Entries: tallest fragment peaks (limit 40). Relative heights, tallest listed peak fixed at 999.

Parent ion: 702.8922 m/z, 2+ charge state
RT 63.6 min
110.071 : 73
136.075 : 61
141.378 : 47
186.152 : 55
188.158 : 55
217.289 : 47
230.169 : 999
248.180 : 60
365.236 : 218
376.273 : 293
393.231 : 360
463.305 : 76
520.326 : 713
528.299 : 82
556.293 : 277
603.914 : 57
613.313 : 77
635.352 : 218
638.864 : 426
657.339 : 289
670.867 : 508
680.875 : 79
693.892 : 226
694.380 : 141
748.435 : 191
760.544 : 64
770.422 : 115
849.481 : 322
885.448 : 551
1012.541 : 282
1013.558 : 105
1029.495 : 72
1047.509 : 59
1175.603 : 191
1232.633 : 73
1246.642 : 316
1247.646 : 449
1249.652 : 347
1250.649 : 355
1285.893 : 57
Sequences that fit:
  (tmt)-YYTLN(deam)GSK(tmt) | 99%
Elemental formula: C59[13C]8H103N11[15N]2O19; Calculated mass: 1403.7702 Da; Precursor error: -0.3 ppm; Share of listed intensity explained: 59%; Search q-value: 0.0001; Source protein: Very long-chain specific acyl-CoA dehydrogenase, mitochondrial (ACADVL, A0ABI7XNW4); Residues: 240-247; Observed mass: 1403.770 Da; Stretches of unproven order: none
Peak labels: 136.08 immonium Y, 230.17 whole tag, 365.24 a1, 376.27 y1, 393.23 b1, 463.31 y2, 520.33 y3, 528.30 a2, 556.29 b2, 635.35 y4, 657.34 b3, 694.38 p-NH3++, 748.44 y5, 770.42 b4, 849.48 y6, 885.45 b5, 1012.54 y7, 1029.50 b7

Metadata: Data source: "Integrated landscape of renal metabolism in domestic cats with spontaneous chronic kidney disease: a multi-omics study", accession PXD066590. Sampled organism(s): Felis catus. Sample details: material: kidney cortex. enzyme=trypsin. For these measurements the instrument was Orbitrap Fusion Lumos.